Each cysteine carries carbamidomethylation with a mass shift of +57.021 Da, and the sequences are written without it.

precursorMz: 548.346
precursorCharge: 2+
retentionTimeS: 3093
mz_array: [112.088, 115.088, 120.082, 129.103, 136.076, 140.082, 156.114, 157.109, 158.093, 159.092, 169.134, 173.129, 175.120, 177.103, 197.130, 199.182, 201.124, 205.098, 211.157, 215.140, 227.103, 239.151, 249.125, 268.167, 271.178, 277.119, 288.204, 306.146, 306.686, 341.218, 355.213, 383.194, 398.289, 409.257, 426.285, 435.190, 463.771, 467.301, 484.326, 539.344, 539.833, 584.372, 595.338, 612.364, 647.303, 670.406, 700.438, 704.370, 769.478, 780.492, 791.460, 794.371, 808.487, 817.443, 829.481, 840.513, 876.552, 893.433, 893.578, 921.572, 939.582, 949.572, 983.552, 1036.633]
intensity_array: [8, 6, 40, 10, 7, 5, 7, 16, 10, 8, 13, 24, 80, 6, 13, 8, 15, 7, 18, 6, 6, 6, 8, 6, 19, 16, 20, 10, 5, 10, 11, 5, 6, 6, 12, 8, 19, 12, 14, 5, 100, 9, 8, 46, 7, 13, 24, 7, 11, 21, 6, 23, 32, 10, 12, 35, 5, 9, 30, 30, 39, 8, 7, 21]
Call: RVAVWPVLR
ID confidence: firm, 99%
Also possible: none
Modifications: none
Explained intensity: 63%
Bond coverage: 8 of 8
Taxon: Homo sapiens
Stretches of unproven order: none
Ions assigned:
ion	m/z
prec-NH3^2+	539.833
y1	175.120
b5	612.364
y8	939.582
y7	840.513
b7	808.487
a8	893.578
b8	921.572
a7	780.492
y2	288.204
y2-NH3	271.178
y1-H2O	157.109
y4	484.326
int PV	197.130
y5	670.406
int PV-CO	169.134
y4-NH3	467.301
b4	426.285
b6^2+	355.213
y6	769.478
y1-NH3	158.093
a5	584.372
immonium R-NH3	112.088
immonium W	159.092
b5-NH3	595.338
b2-NH3	239.151
b4-NH3	409.257
b7-NH3	791.460
a4	398.289
prec-H2O^2+	539.344
b5^2+	306.686

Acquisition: Material from Homo sapiens was analysed. Proteins were proteolysed with trypsin. The peptide ions were fragmented by HCD.